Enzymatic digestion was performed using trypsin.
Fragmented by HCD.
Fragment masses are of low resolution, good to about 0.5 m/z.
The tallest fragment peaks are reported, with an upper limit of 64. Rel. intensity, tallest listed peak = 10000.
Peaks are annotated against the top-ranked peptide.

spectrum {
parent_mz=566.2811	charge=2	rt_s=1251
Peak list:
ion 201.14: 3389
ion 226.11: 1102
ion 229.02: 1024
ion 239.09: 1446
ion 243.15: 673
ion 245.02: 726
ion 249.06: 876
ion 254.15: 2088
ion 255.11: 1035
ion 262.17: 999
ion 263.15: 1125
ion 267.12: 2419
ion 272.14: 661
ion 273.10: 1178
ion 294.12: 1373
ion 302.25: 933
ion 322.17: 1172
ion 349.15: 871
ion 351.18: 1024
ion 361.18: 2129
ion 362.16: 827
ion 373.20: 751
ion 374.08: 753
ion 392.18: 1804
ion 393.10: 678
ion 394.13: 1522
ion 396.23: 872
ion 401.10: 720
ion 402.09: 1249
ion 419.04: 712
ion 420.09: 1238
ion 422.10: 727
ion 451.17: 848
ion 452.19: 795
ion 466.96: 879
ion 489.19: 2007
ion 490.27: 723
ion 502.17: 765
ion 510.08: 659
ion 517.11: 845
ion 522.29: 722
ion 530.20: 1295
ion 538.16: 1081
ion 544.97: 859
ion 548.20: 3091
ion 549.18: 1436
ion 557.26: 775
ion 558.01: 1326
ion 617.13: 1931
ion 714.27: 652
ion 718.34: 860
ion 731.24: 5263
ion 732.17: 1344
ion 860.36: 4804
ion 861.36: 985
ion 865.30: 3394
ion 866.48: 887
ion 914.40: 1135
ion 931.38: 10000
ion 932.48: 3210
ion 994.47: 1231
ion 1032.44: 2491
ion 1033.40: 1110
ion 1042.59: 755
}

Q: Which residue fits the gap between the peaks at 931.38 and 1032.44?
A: They sit 101.06 apart, and that matches threonine (T) (residue mass 101.05).

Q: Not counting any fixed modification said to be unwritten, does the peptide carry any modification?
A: Negative.

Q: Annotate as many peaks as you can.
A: 361.18 is y(2); 489.19 is y(3); 617.13 is y(4); 731.24 is y(5); 860.36 is y(6); 931.38 is y(7); 1032.44 is y(8); 201.14 is b(2); 272.14 is b(3); 401.10 is b(4); 714.27 is y(5)-NH3; 914.40 is y(7)-NH3; 254.15 is b(3)-H2O; 373.20 is a(4); 557.26 is prec-H2O 2+; 490.27 is y(3) isotope; 732.17 is y(5) isotope; 861.36 is y(6) isotope; 932.48 is y(7) isotope; 1033.40 is y(8) isotope

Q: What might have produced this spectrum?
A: VTAENQQWR
Estimated confidence: confident

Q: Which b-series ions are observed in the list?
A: b2, b3 and b4.